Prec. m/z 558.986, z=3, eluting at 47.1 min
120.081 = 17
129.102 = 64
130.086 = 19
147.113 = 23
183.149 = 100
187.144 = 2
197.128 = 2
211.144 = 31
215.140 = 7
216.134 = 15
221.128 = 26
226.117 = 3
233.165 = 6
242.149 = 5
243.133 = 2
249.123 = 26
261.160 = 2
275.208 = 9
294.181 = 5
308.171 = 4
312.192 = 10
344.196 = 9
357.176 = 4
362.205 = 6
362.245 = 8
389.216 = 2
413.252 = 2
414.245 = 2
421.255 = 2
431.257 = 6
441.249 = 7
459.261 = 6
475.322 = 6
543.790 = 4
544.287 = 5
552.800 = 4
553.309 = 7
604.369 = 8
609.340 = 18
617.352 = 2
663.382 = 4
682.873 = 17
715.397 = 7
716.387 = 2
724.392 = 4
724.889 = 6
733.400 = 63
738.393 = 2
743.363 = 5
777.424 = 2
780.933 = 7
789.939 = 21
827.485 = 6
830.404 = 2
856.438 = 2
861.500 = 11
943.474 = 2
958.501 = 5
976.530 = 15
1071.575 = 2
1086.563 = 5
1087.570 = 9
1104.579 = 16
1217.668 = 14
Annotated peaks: 147.113 y1, 617.352 y5, 827.485 y7, 414.245 y7^2, 308.171 b3, 421.255 b4, 663.382 b6, 777.424 b7, 389.216 b7^2, 129.102 y1-H2O, 130.086 y1-NH3, 441.249 y8-NH3^2, 553.309 prec-NH3^3
Peptide: GHLIIENAPLIEEVK (90%)
Modified residues: none; Elemental formula: C76H127N19O23; Explained intensity: 20%; Bond coverage: 7 of 14; Order not shown by the fragments: G1-L3, I5-E6, P9-L10, I11-V14

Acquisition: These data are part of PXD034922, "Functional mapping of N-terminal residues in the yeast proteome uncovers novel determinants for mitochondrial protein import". Sampled organism(s): Saccharomyces cerevisiae. Experimental condition: strain: BY4741; material: cells; genotype: ARD1-protein A tagged; treatment: bait Ard1p (NatA); extract: IgG affinity purification of translating ribosomes (sel-TRAP). The enzyme used for digestion was trypsin. Mass spectrometer: Q Exactive. Fragmentation method: HCD.